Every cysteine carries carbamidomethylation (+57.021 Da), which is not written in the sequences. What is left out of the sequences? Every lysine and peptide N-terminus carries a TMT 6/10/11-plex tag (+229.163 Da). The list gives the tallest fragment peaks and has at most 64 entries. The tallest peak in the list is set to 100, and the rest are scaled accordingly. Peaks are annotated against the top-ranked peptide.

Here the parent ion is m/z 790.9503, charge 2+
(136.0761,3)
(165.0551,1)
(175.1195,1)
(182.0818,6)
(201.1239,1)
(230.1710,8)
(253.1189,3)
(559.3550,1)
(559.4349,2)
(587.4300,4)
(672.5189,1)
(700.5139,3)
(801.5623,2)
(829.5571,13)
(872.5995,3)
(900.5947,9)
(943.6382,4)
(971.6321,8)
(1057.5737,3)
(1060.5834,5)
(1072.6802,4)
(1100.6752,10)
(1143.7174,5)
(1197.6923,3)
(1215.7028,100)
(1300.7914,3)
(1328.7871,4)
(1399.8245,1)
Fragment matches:
  182.0818 y1 +Y
  253.1189 y2 +A
  587.4300 b1 +K
  700.5139 b2 +L
  829.5571 b3 +E
  900.5947 b4 +A
  971.6321 b5 +A
  1100.6752 b6 +E
  1215.7028 b7 +D
  1328.7871 b8 +I
  1399.8245 b9 +A
  1197.6923 b7-H2O
  559.4349 a1
  672.5189 a2
  801.5623 a3
  872.5995 a4
  943.6382 a5
  1072.6802 a6
  1300.7914 a8
  136.0761 imm(Y)
  230.1710 intact tag
Peptide matches:
#1 KLEAAEDIAY (prob. 0.99)
Mods: only the fixed ones | Calculated monoisotopic mass: 1579.8863 Da | Backbone bonds with an ion: 9 of 9 | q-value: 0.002 | Termini: one end was not made by the enzyme | Stretches of unproven order: none

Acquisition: Organism of origin: Homo sapiens. Peptides were produced with trypsin as the protease. Note that the instrument was Q Exactive HF-X. Fragment peaks have been charge-reduced to 1+ wherever their charge could be determined.